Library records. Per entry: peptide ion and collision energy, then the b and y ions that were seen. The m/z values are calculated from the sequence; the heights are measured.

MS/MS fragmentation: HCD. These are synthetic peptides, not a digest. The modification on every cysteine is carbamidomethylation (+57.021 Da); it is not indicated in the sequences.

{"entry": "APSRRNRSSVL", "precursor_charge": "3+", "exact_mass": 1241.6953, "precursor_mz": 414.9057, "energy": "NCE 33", "m_z": [132.102, 169.097, 231.170, 405.234, 419.741, 506.773, 556.308, 586.336], "rel_int": [100, 17, 16, 18, 15, 19, 38, 36], "ann": ["y1", "b2", "y2", "y4", "b7^2", "b9^2", "b10^2", "y10^2"]}

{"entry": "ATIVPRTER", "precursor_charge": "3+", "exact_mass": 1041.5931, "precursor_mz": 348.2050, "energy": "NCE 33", "m_z": [173.092, 175.119, 281.159, 304.162, 329.685, 379.219, 405.209, 435.761, 486.285, 658.363, 757.432], "rel_int": [18, 87, 3, 4, 83, 88, 13, 100, 44, 24, 4], "ann": ["b2", "y1", "y4^2", "y2", "y5^2", "y6^2", "y3", "y7^2", "y8^2", "y5", "y6"]}

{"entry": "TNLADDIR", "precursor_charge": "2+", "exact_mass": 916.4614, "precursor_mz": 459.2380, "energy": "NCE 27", "m_z": [175.119, 216.098, 288.203, 295.151, 329.182, 351.693, 400.219, 403.230, 408.714, 515.246, 518.257, 589.294, 630.273, 702.378, 816.421], "rel_int": [6, 100, 69, 1, 17, 3, 2, 13, 2, 1, 61, 93, 1, 81, 6], "ann": ["y1", "b2", "y2", "y5^2", "b3", "y6^2", "b4", "y3", "y7^2", "b5", "y4", "y5", "b6", "y6", "y7"]}